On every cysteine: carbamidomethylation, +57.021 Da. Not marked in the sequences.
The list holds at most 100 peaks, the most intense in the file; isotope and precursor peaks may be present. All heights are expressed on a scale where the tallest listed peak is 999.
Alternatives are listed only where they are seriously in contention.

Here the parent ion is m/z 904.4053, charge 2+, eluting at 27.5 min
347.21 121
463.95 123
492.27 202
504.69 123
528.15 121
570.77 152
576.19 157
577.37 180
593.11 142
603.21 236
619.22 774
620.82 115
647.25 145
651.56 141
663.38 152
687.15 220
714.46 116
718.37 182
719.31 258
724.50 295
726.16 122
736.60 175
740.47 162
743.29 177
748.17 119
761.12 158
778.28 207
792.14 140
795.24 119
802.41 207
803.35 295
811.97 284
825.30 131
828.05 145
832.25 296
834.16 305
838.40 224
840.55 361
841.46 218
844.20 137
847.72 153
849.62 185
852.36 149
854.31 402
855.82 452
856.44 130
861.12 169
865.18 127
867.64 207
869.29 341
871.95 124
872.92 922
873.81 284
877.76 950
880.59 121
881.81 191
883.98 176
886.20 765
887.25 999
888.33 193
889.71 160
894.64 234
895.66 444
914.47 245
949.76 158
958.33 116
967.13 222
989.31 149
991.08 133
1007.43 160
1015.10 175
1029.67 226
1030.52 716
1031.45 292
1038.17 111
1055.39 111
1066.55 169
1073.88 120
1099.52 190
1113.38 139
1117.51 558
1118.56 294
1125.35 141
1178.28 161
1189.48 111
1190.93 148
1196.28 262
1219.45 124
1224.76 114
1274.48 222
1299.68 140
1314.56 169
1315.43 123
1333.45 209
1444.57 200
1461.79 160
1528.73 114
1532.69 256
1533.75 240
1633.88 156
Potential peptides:
1. M[+15.9949]QAESQSPTNVDLEDK, probability 99%
Bond coverage: 7 of 15
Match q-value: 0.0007
Protein: 182 kDa tankyrase-1-binding protein (Tnks1bp1, P58871)
Species: Mus musculus
Order not shown by the fragments: M1-Q2, E4-Q6, P8-T9, D12-K16
Peak identities: y5+ at 619.22, y6+ +V at 718.37, y7+ +N at 832.25, y9+ +PT at 1030.52, y10+ +S at 1117.51, y13+ +ESQ at 1461.79, y14+ +A at 1532.69, b3+ +M[+15.9949]QA at 347.21, b7+ at 778.28, b11+ at 1189.48, y10-H2O+ at 1099.52, y12-H2O+ at 1314.56, b9-H2O+ at 958.33, b14-H2O+ at 1528.73, prec-H2O++ at 895.66, y9+ M+1 at 1031.45, y10+ M+1 at 1118.56, y12-H2O+ M+1 at 1315.43, y14+ M+1 at 1533.75

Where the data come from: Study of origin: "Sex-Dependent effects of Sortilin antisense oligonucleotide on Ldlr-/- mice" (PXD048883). Organism(s): Mus musculus. Sample details: material: aortic arch; genotype: Ldlr knockout; medium: high-fat diet; time: 15 weeks of treatment; treatment: control antisense oligonucleotide (ASO-CT). The proteins were cleaved with trypsin. For these measurements the instrument was Orbitrap Fusion Lumos and fragmentation was done by CID. Expect fragment mass errors of up to 0.5 m/z.